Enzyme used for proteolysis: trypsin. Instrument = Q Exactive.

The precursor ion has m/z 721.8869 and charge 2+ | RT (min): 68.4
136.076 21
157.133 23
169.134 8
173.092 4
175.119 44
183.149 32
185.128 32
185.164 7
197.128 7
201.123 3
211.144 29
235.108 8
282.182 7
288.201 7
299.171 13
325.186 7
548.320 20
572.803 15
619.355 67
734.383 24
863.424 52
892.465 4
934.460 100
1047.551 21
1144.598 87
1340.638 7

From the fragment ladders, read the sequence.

The precursor ion at m/z 721.8869 carries charge 2+, so its neutral mass is 1441.759 Da.

y series, C-terminal residue first, counted from water plus a proton (19.018):
y1 175.119: +156.101 = R
y2 288.201: +113.082 = L/I
y4 548.320: +260.119 = possibly L/I + M(+15.99), or P + Y
y5 619.355: +71.035 = A
y6 734.383: +115.028 = D
y7 863.424: +129.041 = E
y8 934.460: +71.036 = A
y9 1047.551: +113.091 = L/I
y10 1144.598: +97.047 = P
From the final y ion to the full peptide (MH+): 298.17 = an unresolved gap

b-ion ladder, read starting at the N-terminus, from a single proton (1.007):
b2 185.128: +184.121 = possibly A + L/I
b3 299.171: +114.043 = N

Together the steps give {184.121}NPLAEDA{260.119}LR, with each open stretch written as its mass. Read L as L or I.

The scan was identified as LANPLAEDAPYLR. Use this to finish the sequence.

184.121: LA, 184.121 by calculation
260.119: PY, 260.116 by calculation
The whole peptide comes to 1441.757 Da, against 1441.759 measured.

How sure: high, 99%
Assignments: 136.076 imm. Y, 157.133 a2, 175.119 y1, 183.149 int. PL-CO, 185.128 b2, 211.144 int. PL, 282.182 int. PLA, 288.201 y2, 299.171 b3, 325.186 int. NPL, 548.320 y4, 572.803 y10 2+, 619.355 y5, 734.383 y6, 863.424 y7, 934.460 y8, 1047.551 y9, 1144.598 y10